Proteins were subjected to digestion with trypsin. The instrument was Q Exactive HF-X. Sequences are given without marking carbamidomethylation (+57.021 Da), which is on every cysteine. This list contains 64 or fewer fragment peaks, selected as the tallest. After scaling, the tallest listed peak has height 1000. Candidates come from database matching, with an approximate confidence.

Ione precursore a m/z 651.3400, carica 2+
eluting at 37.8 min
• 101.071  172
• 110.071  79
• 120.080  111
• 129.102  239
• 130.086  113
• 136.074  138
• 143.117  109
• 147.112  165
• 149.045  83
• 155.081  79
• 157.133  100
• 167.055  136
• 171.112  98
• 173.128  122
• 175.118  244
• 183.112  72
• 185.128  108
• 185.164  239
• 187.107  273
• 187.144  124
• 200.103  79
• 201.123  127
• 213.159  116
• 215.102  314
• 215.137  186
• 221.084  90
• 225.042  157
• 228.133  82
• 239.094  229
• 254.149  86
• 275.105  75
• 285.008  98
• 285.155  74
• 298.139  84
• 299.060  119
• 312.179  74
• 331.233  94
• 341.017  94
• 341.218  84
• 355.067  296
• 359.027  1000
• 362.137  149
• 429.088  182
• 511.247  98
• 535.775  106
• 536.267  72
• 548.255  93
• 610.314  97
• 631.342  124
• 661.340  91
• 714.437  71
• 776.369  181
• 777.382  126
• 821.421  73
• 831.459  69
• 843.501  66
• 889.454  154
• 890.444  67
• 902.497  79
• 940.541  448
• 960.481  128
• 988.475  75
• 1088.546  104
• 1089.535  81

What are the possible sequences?
DVM[+15.9949]PEVNAVLAK
Probability: 99%
Other possibilities: -

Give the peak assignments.
940.541 y9
215.102 b2
187.107 a2
129.102 y1-H2O
147.112 y1
362.137 b3
201.123 y2-NH3
130.086 y1-NH3
535.775 y10-NH3++
511.247 int. PEVNA
610.314 int. PEVNAV
331.233 y3
298.139 b3-CH4SO
285.155 int. VNA